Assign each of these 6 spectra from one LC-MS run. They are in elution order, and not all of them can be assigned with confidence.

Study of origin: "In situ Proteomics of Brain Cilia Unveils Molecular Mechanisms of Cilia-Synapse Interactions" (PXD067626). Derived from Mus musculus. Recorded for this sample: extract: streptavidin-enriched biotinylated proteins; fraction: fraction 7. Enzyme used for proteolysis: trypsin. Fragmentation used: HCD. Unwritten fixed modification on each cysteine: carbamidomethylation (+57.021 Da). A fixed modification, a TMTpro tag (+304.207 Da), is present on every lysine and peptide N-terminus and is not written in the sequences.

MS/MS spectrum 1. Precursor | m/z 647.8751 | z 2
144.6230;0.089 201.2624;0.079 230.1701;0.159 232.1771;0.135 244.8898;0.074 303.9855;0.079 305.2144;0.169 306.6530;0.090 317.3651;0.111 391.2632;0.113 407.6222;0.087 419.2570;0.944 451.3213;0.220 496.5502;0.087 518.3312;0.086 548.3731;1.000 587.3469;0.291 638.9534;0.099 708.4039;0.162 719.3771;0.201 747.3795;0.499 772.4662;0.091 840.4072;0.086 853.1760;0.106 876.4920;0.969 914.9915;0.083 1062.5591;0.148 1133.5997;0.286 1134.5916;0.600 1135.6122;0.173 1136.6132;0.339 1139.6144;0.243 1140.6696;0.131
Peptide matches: unidentified

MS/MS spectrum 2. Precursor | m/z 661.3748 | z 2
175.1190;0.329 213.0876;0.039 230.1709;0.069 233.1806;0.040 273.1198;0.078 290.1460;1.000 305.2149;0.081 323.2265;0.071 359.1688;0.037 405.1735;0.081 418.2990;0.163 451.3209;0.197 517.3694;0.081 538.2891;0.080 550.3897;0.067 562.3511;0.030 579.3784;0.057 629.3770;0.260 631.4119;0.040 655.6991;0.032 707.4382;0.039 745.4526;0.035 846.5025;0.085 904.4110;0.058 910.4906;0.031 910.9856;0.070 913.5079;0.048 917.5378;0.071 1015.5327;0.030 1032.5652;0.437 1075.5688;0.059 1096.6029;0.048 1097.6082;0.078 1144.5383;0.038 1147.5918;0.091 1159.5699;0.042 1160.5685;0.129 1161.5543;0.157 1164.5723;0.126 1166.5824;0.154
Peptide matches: no confident match

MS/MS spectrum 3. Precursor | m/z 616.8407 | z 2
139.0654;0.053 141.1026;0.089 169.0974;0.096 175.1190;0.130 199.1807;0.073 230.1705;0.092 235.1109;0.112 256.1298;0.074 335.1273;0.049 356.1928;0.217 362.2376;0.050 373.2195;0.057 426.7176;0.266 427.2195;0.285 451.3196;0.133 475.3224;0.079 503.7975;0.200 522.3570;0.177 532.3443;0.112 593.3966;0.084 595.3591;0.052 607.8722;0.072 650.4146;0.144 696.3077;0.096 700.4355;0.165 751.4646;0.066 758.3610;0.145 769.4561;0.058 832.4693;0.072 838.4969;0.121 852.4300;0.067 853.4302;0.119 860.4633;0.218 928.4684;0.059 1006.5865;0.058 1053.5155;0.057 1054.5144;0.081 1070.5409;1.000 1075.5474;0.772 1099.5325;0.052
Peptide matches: unknown

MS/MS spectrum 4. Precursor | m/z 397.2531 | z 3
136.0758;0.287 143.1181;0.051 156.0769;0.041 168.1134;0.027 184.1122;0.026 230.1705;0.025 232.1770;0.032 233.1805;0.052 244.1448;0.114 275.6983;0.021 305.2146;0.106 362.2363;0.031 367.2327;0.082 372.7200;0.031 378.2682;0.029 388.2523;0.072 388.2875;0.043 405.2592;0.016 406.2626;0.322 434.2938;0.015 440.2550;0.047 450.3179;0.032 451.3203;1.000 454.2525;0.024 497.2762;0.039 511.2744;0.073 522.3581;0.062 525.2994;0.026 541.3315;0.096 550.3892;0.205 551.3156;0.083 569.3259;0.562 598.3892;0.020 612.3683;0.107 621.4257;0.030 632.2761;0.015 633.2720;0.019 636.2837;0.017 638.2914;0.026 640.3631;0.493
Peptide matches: no peptide assigned

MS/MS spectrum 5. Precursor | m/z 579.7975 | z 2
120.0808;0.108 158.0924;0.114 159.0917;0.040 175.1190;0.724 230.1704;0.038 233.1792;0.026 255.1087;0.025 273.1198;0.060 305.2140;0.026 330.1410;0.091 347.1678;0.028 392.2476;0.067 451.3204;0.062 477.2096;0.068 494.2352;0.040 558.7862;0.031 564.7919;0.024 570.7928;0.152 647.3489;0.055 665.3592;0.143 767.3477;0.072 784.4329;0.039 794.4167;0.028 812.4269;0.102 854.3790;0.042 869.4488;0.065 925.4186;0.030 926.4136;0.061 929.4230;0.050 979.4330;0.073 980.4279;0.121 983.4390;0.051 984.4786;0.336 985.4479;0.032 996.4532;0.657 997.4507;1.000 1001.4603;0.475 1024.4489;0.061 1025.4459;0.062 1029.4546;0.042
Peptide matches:
1) SWSFGDR [85%]
2) anything else [15%]
What each peak is: 120.08 = F immonium | 158.09 = y1-NH3 | 159.09 = W immonium | 175.12 = y1 | 273.12 = y2-NH3 | 305.21 = cleaved tag | 330.14 = y3-NH3 | 347.17 = y3 | 392.25 = b1 | 477.21 = y4-NH3 | 494.24 = y4 | 570.79 = prec-H2O(2+) | 647.35 = b3-H2O | 665.36 = b3 | 767.35 = y6 | 784.43 = a4 | 794.42 = b4-H2O | 812.43 = b4 | 869.45 = b5 | 984.48 = b6

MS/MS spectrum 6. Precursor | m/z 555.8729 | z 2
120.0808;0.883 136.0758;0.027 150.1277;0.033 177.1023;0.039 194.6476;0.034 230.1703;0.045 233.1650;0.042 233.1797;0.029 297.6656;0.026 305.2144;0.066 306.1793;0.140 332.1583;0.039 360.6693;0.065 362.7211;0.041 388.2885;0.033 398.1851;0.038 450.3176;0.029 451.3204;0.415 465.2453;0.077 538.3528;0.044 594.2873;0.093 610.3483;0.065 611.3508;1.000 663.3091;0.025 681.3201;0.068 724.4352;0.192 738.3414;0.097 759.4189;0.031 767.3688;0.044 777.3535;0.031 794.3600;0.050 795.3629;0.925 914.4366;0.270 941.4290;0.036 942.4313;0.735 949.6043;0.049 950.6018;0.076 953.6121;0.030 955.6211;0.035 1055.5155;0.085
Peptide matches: unidentified